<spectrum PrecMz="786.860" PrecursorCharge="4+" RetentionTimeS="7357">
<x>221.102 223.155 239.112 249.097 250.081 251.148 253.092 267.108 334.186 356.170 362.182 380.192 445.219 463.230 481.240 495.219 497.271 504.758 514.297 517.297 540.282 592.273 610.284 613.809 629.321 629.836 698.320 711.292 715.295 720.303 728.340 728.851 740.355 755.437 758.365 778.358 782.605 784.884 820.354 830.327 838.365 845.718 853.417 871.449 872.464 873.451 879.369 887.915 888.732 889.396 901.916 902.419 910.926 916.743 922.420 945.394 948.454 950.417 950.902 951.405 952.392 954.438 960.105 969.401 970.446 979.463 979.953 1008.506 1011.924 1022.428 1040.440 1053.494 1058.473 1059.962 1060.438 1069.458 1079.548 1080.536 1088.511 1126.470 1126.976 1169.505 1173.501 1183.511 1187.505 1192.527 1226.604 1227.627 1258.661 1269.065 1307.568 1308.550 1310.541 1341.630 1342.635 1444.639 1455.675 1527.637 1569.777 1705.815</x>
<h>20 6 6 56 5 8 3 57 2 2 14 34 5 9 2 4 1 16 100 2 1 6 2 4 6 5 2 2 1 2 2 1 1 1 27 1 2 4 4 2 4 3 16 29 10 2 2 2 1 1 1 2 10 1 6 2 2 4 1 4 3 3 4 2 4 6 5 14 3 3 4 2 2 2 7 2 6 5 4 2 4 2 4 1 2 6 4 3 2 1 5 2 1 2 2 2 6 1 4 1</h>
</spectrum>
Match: EHLTEGGNMAFHN[Deamidated]HLNDFAHIEDPLER
Certainty: 0.99
Lower-ranked matches: none in contention
Modified residues: deamidation on N13 | Elemental formula: C136H198N40O45S | Bonds covered: 20 of 26 | Protein match: Inorganic phosphate transporter PHO84 (PHO84, P25297) | Position in protein: 19-45 | Protein's organism: Saccharomyces cerevisiae | Measured neutral mass: 3143.411 Da | Residues whose order the peaks leave open: E1-H2, G6-N8, P24-R27
Fragment assignments: 514.297 y4+, 629.321 y5+, 758.365 y6+, 871.449 y7+, 1008.506 y8+, 504.758 y8++, 1079.548 y9+, 540.282 y9++, 1226.604 y10+, 613.809 y10++, 1341.630 y11+, 1455.675 y12+, 728.340 y12++, 784.884 y13++, 1705.815 y14+, 853.417 y14++, 910.926 y15++, 979.463 y16++, 1088.511 y18++, 845.718 y22+++, 888.732 y23+++, 922.420 y24+++, 960.105 y25+++, 267.108 b2+, 380.192 b3+, 481.240 b4+, 610.284 b5+, 838.365 b8+, 969.401 b9+, 1040.440 b10+, 1187.505 b11+, 720.303 b13++, 497.271 y4-NH3+, 740.355 y6-H2O+, 901.916 y15-H2O++, 902.419 y15-NH3++, 970.446 y16-H2O++, 249.097 b2-H2O+, 362.182 b3-H2O+, 463.230 b4-H2O+, 592.273 b5-H2O+, 820.354 b8-H2O+, 951.405 b9-H2O+, 952.392 b9-NH3+, 1022.428 b10-H2O+, 1169.505 b11-H2O+, 711.292 b13-H2O++, 950.902 b17-H2O++, 1059.962 b19-H2O++, 1060.438 b19-NH3++, 239.112 a2+, 782.605 precursor-NH3++++, 223.155 int. HL-CO, 251.148 int. HL, 253.092 int. HN[Deamidated], 356.170 int. AFH, 495.219 int. HIED, 1342.635 y11+ 13C

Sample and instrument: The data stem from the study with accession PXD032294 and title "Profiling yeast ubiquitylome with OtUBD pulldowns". Organism: Saccharomyces cerevisiae. Conditions of this sample: material: whole cell lysate, affinity pulldown eluate; medium: YPD; time: mid-exponential phase. Peptides were produced with trypsin as the protease. Instrument = Q Exactive.